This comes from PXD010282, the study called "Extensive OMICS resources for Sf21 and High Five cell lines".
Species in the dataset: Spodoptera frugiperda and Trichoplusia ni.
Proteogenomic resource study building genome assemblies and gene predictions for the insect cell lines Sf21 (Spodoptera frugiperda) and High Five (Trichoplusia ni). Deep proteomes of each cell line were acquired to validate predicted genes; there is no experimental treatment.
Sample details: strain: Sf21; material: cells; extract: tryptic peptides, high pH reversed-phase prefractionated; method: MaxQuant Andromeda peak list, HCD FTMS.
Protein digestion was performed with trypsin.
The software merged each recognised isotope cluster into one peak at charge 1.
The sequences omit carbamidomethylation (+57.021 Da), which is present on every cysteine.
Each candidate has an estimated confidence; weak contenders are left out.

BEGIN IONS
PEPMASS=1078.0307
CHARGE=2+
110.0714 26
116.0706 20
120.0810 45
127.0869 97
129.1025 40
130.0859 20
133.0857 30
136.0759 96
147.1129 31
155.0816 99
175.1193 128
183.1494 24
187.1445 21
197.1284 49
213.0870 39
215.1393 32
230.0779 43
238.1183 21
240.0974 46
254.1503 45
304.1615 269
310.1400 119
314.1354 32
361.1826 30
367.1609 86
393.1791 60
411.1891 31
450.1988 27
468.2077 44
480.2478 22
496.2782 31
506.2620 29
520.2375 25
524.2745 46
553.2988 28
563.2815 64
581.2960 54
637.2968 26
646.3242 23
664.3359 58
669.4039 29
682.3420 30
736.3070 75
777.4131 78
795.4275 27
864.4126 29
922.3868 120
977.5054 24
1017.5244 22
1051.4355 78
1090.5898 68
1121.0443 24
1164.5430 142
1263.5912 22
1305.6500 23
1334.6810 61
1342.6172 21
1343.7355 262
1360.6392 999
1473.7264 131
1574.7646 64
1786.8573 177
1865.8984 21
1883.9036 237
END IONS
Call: LTGPPDTLPVLEWSETDER 0.99
Mass error: -0.6 ppm | Share of listed intensity explained: 70% | Neutral mass: 2154.047 Da | Order not fixed by the main ion series: L1-T2, P5-D6, V10-L11, S14-E15, T16-D17
Fragment ions:
  127.0869 int(GP-CO)
  155.0816 int(GP)
  175.1193 y1
  187.1445 a2
  197.1284 b2-H2O
  213.0870 int(PD)
  215.1393 b2
  254.1503 b3-H2O
  304.1615 y2
  310.1400 int(PPD)
  314.1354 int(PDT)
  367.1609 int(GPPD)
  411.1891 int(PPDT)
  520.2375 y4
  524.2745 int(PPDTL)
  553.2988 a6
  563.2815 b6-H2O
  581.2960 b6
  664.3359 b7-H2O
  682.3420 b7
  736.3070 y6
  777.4131 b8-H2O
  795.4275 b8
  922.3868 y7
  1051.4355 y8
  1263.5912 y10
  1360.6392 y11
  1473.7264 y12
  1574.7646 y13
  1786.8573 y15
  1865.8984 y16-H2O
  1883.9036 y16